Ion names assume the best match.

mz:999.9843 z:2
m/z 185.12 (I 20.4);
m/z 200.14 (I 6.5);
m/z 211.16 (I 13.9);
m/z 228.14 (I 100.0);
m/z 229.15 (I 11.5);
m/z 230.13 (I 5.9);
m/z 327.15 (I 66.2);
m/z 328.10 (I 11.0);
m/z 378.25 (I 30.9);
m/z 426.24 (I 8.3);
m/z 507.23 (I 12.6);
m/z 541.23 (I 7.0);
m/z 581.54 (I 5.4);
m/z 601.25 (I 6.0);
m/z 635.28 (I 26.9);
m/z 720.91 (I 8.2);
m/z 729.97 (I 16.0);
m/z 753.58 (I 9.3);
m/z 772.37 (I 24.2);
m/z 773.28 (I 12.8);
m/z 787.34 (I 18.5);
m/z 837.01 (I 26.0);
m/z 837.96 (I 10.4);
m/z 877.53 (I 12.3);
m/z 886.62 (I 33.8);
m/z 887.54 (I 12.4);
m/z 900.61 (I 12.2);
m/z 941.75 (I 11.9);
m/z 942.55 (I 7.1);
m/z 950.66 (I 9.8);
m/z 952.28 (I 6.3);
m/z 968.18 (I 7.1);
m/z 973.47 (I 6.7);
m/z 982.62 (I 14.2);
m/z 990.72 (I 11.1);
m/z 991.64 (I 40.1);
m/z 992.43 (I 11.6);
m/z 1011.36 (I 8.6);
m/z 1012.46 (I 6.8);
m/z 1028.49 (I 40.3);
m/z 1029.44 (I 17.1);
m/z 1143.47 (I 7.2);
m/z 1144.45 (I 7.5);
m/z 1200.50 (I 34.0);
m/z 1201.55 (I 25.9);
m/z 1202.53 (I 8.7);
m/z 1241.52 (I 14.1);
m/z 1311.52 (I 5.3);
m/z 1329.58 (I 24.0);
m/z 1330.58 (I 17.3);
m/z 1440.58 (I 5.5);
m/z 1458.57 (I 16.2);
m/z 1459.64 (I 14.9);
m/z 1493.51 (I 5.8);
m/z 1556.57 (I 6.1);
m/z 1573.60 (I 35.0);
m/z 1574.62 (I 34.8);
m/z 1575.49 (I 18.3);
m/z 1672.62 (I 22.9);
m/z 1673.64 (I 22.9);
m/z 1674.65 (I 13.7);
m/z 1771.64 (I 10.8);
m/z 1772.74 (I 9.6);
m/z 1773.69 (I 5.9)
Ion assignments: 185.12 -> y1 | 378.25 -> y3 | 507.23 -> y4 | 635.28 -> y5 | 772.37 -> y6 | 900.61 -> y7 | 1028.49 -> y8 | 1143.47 -> y9 | 1200.50 -> y10 | 601.25 -> y10²⁺ | 1329.58 -> y11 | 1458.57 -> y12 | 729.97 -> y12²⁺ | 1573.60 -> y13 | 787.34 -> y13²⁺ | 1672.62 -> y14 | 837.01 -> y14²⁺ | 1771.64 -> y15 | 886.62 -> y15²⁺ | 950.66 -> y16²⁺ | 228.14 -> b2 | 327.15 -> b3 | 426.24 -> b4 | 541.23 -> b5 | 1311.52 -> y11-H2O | 1440.58 -> y12-H2O | 720.91 -> y12-H2O²⁺ | 1556.57 -> y13-NH3 | 877.53 -> y15-H2O²⁺ | 211.16 -> b2-NH3 | 200.14 -> a2 | 990.72 -> precursor-H2O²⁺ | 773.28 -> y6 iso1 | 1029.44 -> y8 iso1 | 1201.55 -> y10 iso1 | 1330.58 -> y11 iso1 | 1459.64 -> y12 iso1 | 1574.62 -> y13 iso1 | 1673.64 -> y14 iso1 | 1772.74 -> y15 iso1
First choice: VQVVDEEGDQQHQEGK(+8)R(+10)
Certainty: 99%
Modified residues: a heavy SILAC label on K16 and a heavy SILAC label on R17
Elemental formula: C68[13C]12H129N21[15N]6O32
Source protein: Transcription factor Sp3 (SP3, Q02447)
Residues: 578-594
Protein's organism: Homo sapiens
Precursor neutral mass: 1997.954 Da
Stretches of unproven order: G15-K16

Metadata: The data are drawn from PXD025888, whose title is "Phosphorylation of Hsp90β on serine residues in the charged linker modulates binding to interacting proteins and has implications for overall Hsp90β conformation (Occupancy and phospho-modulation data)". Organism(s): Homo sapiens. Note that the instrument was Orbitrap Fusion. The fragment scans are low resolution (about ±0.5 m/z).